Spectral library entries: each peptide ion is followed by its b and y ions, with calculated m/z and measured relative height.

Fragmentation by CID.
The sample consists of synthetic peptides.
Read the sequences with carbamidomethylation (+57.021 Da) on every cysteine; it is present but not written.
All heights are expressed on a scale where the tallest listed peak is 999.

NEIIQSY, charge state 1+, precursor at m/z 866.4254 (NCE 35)
244.0928:30 = b2
357.1768:809 = b3
397.1718:280 = y3
470.2609:619 = b4
510.2558:310 = y4
598.3195:460 = b5
623.3399:150 = y5
685.3515:999 = b6
752.3825:20 = y6

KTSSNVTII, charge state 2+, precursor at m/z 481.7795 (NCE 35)
245.1860:140 = y2
346.2336:90 = y3
359.6901:60 = b7^2
416.2322:340 = b8^2
445.3021:20 = y4
518.2569:20 = b5
617.3253:240 = b6
718.3730:350 = b7
831.4570:999 = b8

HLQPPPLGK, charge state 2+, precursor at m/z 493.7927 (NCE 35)
147.1128:20 = y1
204.1343:60 = y2
238.6344:10 = b4^2
251.1503:689 = b2
287.1608:40 = b5^2
317.2183:20 = y3
335.6872:10 = b6^2
379.2088:210 = b3
392.2292:30 = b7^2
414.2711:50 = y4
420.7400:20 = b8^2
425.2633:20 = y8^2
476.2616:140 = b4
511.3239:80 = y5
573.3143:20 = b5
608.3766:999 = y6
670.3671:20 = b6
736.4352:280 = y7
783.4512:90 = b7
840.4727:80 = b8
849.5193:100 = y8

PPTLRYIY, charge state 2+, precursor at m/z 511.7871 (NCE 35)
182.0812:100 = y1
195.1128:30 = b2
283.1765:50 = b5^2
295.1652:20 = y2
296.1605:20 = b3
364.2105:20 = y5^2
364.7081:120 = b6^2
414.7343:10 = y6^2
421.2502:460 = b7^2
463.2607:999 = y7^2
565.3456:30 = b5
614.3297:50 = y4
727.4138:110 = y5
728.4090:80 = b6
828.4614:240 = y6
841.4930:90 = b7
925.5142:519 = y7

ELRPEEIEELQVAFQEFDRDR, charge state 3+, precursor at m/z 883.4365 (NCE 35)
354.6748:43 = y5^2
399.2350:65 = b3
446.2470:43 = y3
556.7596:43 = y8^2
563.2748:43 = b9^2
592.2782:22 = y9^2
619.8168:65 = b10^2
625.3304:65 = b5
641.8124:43 = y10^2
683.8461:43 = b11^2
733.3803:43 = b12^2
754.3730:109 = b6
762.3837:217 = y12^2
768.8989:43 = b13^2
826.9050:174 = y13^2
837.3849:22 = y6
842.4330:43 = b14^2
867.4570:87 = b7
891.4263:43 = y14^2
947.9683:239 = y15^2
996.4996:109 = b8
1012.4896:282 = y16^2
1102.0314:43 = b18^2
1125.5422:999 = b9
1180.0819:22 = b19^2
1183.5491:22 = y9
1237.5953:890 = b20^2
1238.6263:326 = b10
1366.6849:65 = b11
1465.7533:43 = b12